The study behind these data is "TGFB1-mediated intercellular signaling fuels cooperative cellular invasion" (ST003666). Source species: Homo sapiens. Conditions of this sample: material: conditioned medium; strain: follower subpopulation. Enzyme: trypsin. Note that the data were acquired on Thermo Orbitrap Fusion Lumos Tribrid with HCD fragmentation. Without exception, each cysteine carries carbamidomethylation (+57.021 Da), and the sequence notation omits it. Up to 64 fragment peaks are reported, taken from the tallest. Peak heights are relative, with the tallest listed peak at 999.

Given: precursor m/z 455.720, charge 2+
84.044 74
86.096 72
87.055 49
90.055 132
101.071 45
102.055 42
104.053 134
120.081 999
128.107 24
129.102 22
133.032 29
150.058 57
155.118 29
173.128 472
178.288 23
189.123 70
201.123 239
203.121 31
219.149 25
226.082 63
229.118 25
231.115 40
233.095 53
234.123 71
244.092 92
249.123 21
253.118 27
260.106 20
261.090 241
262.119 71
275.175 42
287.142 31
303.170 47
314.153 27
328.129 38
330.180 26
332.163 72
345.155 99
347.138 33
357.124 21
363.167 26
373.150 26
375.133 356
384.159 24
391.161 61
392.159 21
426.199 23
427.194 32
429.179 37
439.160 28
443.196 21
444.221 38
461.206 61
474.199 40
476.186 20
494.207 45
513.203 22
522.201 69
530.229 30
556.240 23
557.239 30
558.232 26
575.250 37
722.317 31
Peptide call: TVMENFVA
Probability: 0.99
Modifications: none
Calculated monoisotopic mass: 909.4266 Da
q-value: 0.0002
Source protein: Albumin (ALB, P02769)
Position in protein: 569-576
Species: Bos taurus
Marked peaks:
84.044 74 Imm-E-H2O
86.096 72 ?
87.055 49 Imm-N
90.055 132 y1
101.071 45 ?
102.055 42 Imm-E
104.053 134 Imm-M
120.081 999 Imm-F
128.107 24 ?
129.102 22 ?
133.032 29 ?
150.058 57 ?
155.118 29 ?
173.128 472 a2
178.288 23 ?
189.123 70 y2
201.123 239 b2
203.121 31 internal-VM-CO
219.149 25 ?
226.082 63 internal-EN-H2O
229.118 25 ?
231.115 40 internal-VM
233.095 53 internal-ME-CO
234.123 71 internal-NF-CO
244.092 92 internal-EN
249.123 21 ?
253.118 27 ?
260.106 20 ?
261.090 241 internal-ME
262.119 71 internal-NF
275.175 42 ?
287.142 31 ?
303.170 47 ?
314.153 27 b3-H2O
328.129 38 ?
330.180 26 ?
332.163 72 b3
345.155 99 ?
347.138 33 ?
357.124 21 internal-MEN-H2O
363.167 26 ?
373.150 26 internal-ENF-H2O
375.133 356 internal-MEN
384.159 24 ?
391.161 61 internal-ENF
392.159 21 ?
426.199 23 ?
427.194 32 ?
429.179 37 ?
439.160 28 ?
443.196 21 b4-H2O
444.221 38 ?
461.206 61 b4
474.199 40 internal-VMEN
476.186 20 ?
494.207 45 ?
513.203 22 ?
522.201 69 internal-MENF
530.229 30 ?
556.240 23 ?
557.239 30 b5-H2O
558.232 26 ?
575.250 37 b5
722.317 31 b6